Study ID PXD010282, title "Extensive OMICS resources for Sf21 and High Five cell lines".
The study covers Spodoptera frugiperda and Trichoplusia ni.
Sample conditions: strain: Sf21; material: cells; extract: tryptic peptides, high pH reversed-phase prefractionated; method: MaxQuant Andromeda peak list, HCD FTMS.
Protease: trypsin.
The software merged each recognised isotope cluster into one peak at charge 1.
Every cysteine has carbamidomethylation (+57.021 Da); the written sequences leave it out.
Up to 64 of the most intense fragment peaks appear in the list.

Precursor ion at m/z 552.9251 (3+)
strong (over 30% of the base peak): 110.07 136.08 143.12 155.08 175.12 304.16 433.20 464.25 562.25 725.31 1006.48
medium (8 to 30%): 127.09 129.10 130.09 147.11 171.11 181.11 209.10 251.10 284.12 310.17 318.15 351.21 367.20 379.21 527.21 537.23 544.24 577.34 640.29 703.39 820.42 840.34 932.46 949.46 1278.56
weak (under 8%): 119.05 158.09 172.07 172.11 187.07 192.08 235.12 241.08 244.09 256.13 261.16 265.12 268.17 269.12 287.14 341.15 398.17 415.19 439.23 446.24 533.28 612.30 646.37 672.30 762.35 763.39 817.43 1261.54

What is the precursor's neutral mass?
The value is 1655.753 Da, the product of (m/z − 1.00728) and 3.

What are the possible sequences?
GIAHPGLGNDYEEER (very high, 99%)

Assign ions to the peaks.
110.07 imm. H, 127.09 int(PG-28), 136.08 imm. Y, 143.12 a2, 155.08 int(PG), 158.09 y1-17, 171.11 b2, 172.07 int(GN), 175.12 y1, 181.11 int(AH-28), 209.10 int(AH), 235.12 int(HP), 268.17 int(PGL), 287.14 y2-17, 304.16 y2, 351.21 a4, 379.21 b4, 415.19 y3-18, 433.20 y3, 439.23 int(PGLGN), 533.28 b6, 544.24 y4-18, 562.25 y4, 646.37 b7, 703.39 b8, 725.31 y5, 817.43 b9, 840.34 y6, 932.46 b10, 1261.54 y11-17, 1278.56 y11